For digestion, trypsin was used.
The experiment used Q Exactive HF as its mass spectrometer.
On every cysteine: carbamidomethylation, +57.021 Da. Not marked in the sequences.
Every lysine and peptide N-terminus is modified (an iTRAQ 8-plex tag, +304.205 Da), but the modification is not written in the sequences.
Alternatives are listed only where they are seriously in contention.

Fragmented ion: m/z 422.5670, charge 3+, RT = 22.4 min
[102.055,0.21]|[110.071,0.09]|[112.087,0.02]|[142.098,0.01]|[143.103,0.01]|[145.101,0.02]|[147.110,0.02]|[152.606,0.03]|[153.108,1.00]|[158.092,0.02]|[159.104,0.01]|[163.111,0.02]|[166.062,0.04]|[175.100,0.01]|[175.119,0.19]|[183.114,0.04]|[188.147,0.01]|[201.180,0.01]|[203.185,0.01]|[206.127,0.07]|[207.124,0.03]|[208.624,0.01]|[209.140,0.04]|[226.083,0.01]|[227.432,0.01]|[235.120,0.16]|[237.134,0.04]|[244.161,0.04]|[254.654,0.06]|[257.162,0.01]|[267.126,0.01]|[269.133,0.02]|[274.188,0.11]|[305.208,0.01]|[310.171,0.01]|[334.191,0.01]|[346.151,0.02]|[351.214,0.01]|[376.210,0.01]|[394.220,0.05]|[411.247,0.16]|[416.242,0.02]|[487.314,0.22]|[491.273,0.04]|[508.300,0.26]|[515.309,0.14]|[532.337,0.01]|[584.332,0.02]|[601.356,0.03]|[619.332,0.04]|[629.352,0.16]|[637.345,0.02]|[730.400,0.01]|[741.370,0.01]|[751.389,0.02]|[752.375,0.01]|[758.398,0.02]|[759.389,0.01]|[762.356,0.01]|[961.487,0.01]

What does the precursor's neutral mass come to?
(m/z − 1.00728) × 3 = 1264.679 Da.

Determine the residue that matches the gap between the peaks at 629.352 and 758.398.
Spacing 129.046 -> glutamate (E), residue mass 129.043.

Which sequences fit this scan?
Q[-17.0265]VNEPHVR - 90%

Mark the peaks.
508.300 y4, 487.314 a2, 102.055 imm. E, 175.119 y1, 411.247 y3, 629.352 b3, 235.120 internal PH, 515.309 b2, 274.188 y2, 110.071 imm. H, 206.127 y3++, 254.654 y4++, 394.220 y3-NH3, 619.332 y5-H2O, 491.273 y4-NH3, 209.140 internal HV-CO, 237.134 internal HV, 207.124 internal PH-CO, 601.356 a3, 751.389 y6, 158.092 y1-NH3, 112.087 imm. R-NH3, 416.242 b1, 758.398 b4, 637.345 y5, 334.191 internal PHV, 257.162 y2-NH3, 741.370 b4-NH3, 730.400 a4, 310.171 y5-H2O++